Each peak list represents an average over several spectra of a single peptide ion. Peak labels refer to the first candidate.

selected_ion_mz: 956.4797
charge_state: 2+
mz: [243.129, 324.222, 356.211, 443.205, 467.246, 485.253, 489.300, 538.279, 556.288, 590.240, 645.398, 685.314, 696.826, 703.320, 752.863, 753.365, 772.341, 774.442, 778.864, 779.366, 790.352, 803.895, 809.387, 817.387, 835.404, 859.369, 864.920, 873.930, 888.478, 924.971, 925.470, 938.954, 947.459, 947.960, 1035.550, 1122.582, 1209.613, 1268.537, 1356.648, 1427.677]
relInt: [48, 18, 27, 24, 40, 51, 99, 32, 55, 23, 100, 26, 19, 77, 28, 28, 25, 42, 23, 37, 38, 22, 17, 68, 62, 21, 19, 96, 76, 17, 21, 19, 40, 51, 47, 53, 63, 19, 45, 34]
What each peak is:
* 489.300 = y4
* 645.398 = y5
* 774.442 = y6
* 888.478 = y7
* 1035.550 = y8
* 1122.582 = y9
* 1209.613 = y10
* 1356.648 = y11
* 1427.677 = y12
* 778.864 = y13++
* 835.404 = y14++
* 243.129 = b2
* 356.211 = b3
* 485.253 = b4
* 556.288 = b5
* 703.320 = b6
* 790.352 = b7
* 817.387 = b14++
* 873.930 = b15++
* 467.246 = b4-H2O
* 538.279 = b5-H2O
* 685.314 = b6-H2O
* 772.341 = b7-H2O
* 859.369 = b8-H2O
* 864.920 = b15-H2O++
* 947.459 = parent-H2O++
* 947.960 = parent-NH3++
* 324.222 = internal PII
* 779.366 = y13++ iso1
Proposed sequence: EIIEAM(ox)SSFNERPIIF [very strong]
Modified residues: oxidation on M6
Elemental formula: C86H134N20O27S
From protein: NADP-dependent malic enzyme, chloroplastic (MOD1, P16243)

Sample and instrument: Sample organism: Zea mays. Peptides were fragmented with CID.